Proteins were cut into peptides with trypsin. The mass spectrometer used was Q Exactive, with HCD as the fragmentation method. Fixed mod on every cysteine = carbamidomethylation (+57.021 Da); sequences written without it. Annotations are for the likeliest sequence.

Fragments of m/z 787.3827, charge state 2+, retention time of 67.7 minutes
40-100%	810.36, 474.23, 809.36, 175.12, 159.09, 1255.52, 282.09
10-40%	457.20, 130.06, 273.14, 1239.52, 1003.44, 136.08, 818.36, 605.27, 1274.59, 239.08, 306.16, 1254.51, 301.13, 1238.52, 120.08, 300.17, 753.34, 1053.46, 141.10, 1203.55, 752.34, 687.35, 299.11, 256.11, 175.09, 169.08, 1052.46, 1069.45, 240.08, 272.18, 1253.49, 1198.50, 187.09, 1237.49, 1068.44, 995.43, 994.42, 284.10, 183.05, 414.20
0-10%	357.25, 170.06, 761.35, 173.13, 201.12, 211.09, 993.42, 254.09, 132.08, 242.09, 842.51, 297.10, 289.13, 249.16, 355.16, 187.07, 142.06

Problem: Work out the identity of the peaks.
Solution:
| m/z | ion |
|---|---|
| 159.09 | immonium W |
| 175.12 | y1 |
| 272.18 | a2 |
| 289.13 | y2-NH3 |
| 300.17 | b2 |
| 306.16 | y2 |
| 818.36 | y6 |
| 1003.44 | y8 |
| 1203.55 | y10 |
| 1274.59 | y11 |

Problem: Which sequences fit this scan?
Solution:
1. LWASLGQPNWDMR	99%